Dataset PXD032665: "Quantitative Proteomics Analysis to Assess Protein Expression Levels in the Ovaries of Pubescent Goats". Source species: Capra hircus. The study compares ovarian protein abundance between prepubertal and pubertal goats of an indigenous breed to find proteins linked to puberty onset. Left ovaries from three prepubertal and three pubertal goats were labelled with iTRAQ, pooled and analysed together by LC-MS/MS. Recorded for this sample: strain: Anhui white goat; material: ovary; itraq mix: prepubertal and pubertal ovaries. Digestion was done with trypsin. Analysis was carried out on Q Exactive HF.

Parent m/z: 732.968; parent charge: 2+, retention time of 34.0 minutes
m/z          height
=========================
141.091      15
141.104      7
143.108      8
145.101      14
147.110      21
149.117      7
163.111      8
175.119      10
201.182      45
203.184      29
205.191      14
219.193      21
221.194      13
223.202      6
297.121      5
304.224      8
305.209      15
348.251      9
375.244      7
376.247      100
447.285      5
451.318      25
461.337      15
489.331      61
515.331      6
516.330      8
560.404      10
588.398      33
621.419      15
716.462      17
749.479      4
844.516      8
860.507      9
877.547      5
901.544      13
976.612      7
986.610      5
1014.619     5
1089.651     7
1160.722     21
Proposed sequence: [+304.2054]-ALVQQGLK[+304.2054] (prob. 99%)
Modified residues: an iTRAQ 8-plex tag on the N-terminus and an iTRAQ 8-plex tag on K8; Elemental formula: C52[13C]14H117N17[15N]2O17; Protein's organism: Capra hircus; Residues the ladder does not order: none
Peaks accounted for: y1 (451.318) | y3 (621.419) | y4 (749.479) | y4^2 (375.244) | y5 (877.547) | y6 (976.612) | b1 (376.247) | b2 (489.331) | b3 (588.398) | b4 (716.462) | b5 (844.516) | b6 (901.544) | b7 (1014.619) | y5-17 (860.507) | a1 (348.251) | a2 (461.337) | a3 (560.404) | cleaved tag (305.209)